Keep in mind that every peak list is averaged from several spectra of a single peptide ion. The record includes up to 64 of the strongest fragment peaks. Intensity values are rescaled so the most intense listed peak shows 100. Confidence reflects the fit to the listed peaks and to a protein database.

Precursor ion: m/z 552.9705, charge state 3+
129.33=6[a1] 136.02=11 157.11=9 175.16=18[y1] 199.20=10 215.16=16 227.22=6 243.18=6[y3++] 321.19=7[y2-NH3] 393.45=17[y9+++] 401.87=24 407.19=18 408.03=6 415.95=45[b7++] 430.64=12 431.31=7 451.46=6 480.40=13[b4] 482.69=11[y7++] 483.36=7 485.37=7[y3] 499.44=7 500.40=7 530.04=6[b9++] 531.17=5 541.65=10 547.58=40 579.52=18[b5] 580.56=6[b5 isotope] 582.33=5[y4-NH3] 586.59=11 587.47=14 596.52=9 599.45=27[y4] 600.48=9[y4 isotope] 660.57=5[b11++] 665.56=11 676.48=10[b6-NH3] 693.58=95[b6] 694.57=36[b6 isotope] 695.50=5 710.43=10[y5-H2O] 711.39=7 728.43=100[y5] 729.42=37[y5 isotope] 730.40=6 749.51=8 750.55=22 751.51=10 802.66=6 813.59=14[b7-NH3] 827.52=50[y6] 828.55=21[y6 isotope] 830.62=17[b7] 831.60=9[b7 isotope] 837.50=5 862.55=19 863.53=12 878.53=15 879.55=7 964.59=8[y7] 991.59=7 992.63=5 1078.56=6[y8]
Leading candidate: RPLLVNHVENFYR - 0.99
Modifications: none; Calculated monoisotopic mass: 1655.8896 Da; Intensity explained: 62%; Residues the ladder does not order: R1-L4

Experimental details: The sample derives from Zea mays. Fragmentation mode: HCD. Fragment m/z values are accurate only to about 0.5.